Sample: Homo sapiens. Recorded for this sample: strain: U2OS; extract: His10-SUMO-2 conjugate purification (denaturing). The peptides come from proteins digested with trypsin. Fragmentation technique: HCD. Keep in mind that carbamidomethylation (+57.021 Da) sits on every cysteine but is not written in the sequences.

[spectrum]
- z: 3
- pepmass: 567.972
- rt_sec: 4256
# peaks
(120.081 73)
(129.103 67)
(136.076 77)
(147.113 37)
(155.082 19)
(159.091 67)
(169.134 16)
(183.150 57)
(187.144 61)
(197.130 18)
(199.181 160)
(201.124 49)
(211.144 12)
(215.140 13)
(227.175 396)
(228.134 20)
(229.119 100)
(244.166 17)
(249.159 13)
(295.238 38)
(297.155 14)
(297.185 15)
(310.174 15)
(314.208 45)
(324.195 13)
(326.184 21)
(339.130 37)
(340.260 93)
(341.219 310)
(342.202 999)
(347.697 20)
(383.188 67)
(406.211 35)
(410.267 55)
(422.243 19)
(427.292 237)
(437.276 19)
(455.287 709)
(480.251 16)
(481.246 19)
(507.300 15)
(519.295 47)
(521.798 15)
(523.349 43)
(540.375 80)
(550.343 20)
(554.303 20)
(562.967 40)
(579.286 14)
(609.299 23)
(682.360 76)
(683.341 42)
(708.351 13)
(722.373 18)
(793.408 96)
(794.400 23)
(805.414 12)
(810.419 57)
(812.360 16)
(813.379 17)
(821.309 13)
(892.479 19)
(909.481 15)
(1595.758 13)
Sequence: TIEHQIAVQYLQMK - 90%
Modifications: none
Molecular formula: C76H124N20O22S
Calculated mass: 1700.8920 Da
Matched intensity: 14%
Protein: Transcription factor 7-like 2 (TCF7L2, Q9NQB0)
Residues: 142-155
Observed mass: 1700.894 Da
Ions assigned: 147.113 (y1); 406.211 (y3); 519.295 (y4); 682.360 (y5); 810.419 (y6); 909.481 (y7); 215.140 (b2); 481.246 (b4); 609.299 (b5); 722.373 (b6); 793.408 (b7); 892.479 (b8); 129.103 (y1-H2O); 197.130 (b2-H2O); 187.144 (a2); 136.076 (immonium Y)